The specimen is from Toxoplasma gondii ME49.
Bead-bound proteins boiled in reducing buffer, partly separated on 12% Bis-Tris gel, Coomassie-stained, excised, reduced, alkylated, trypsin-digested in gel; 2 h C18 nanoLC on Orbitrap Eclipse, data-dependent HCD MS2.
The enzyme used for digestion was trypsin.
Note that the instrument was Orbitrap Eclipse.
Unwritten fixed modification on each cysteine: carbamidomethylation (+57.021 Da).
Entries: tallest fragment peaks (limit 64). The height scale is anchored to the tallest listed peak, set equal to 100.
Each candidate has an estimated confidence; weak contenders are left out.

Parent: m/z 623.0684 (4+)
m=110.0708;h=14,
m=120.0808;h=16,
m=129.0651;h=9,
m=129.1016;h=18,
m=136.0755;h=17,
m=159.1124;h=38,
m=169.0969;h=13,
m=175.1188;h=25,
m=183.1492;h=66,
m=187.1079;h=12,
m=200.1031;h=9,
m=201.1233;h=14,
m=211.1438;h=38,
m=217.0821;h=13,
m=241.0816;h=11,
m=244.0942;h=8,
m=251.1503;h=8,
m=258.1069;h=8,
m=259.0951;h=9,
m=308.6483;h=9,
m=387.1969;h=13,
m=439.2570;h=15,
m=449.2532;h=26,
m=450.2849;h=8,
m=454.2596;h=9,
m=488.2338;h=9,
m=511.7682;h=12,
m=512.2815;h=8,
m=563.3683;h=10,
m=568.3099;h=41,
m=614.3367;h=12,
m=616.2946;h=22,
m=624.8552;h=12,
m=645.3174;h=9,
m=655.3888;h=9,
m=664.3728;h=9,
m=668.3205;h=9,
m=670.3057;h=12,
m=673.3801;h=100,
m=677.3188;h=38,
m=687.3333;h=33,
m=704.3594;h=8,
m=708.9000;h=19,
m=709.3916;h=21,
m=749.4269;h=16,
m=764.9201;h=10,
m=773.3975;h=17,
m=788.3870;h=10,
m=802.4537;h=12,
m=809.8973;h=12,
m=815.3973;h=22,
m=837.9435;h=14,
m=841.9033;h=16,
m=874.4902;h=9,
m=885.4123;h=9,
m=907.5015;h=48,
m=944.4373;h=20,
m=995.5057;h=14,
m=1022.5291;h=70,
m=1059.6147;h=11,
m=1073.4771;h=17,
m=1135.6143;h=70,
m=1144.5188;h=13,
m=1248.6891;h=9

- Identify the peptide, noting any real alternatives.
  KETEQAQEEAPIIDGTGELFKR 99%

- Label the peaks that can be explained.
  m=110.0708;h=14 ?,
m=120.0808;h=16 immonium F,
m=129.0651;h=9 ?,
m=129.1016;h=18 ?,
m=136.0755;h=17 ?,
m=159.1124;h=38 ?,
m=169.0969;h=13 internal AP,
m=175.1188;h=25 y1,
m=183.1492;h=66 internal PI-CO,
m=187.1079;h=12 ?,
m=200.1031;h=9 internal QA,
m=201.1233;h=14 ?,
m=211.1438;h=38 internal PI,
m=217.0821;h=13 ?,
m=241.0816;h=11 internal EE-H2O,
m=244.0942;h=8 ?,
m=251.1503;h=8 ?,
m=258.1069;h=8 internal EQ,
m=259.0951;h=9 internal EE,
m=308.6483;h=9 b5++,
m=387.1969;h=13 ?,
m=439.2570;h=15 internal PIID,
m=449.2532;h=26 y12+++,
m=450.2849;h=8 y3,
m=454.2596;h=9 y8++,
m=488.2338;h=9 b4,
m=511.7682;h=12 y9++,
m=512.2815;h=8 ?,
m=563.3683;h=10 y4,
m=568.3099;h=41 y10++,
m=614.3367;h=12 ?,
m=616.2946;h=22 b5,
m=624.8552;h=12 y11++,
m=645.3174;h=9 ?,
m=655.3888;h=9 ?,
m=664.3728;h=9 y12-H2O++,
m=668.3205;h=9 ?,
m=670.3057;h=12 b6-NH3,
m=673.3801;h=100 y12++,
m=677.3188;h=38 ?,
m=687.3333;h=33 b6,
m=704.3594;h=8 ?,
m=708.9000;h=19 y13++,
m=709.3916;h=21 ?,
m=749.4269;h=16 y6,
m=764.9201;h=10 ?,
m=773.3975;h=17 ?,
m=788.3870;h=10 ?,
m=802.4537;h=12 ?,
m=809.8973;h=12 ?,
m=815.3973;h=22 b7,
m=837.9435;h=14 y15++,
m=841.9033;h=16 ?,
m=874.4902;h=9 ?,
m=885.4123;h=9 ?,
m=907.5015;h=48 y8,
m=944.4373;h=20 b8,
m=995.5057;h=14 ?,
m=1022.5291;h=70 y9,
m=1059.6147;h=11 ?,
m=1073.4771;h=17 b9,
m=1135.6143;h=70 y10,
m=1144.5188;h=13 b10,
m=1248.6891;h=9 y11

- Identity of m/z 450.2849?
  Identity of m/z 450.2849: y3 - the last 3 residues (FKR), charge 1+.

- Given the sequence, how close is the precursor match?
  Theoretical m/z = 623.0684, thus error = 0.0 ppm.

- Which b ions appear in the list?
  b4, b5, b6, b7, b8, b9 and b10.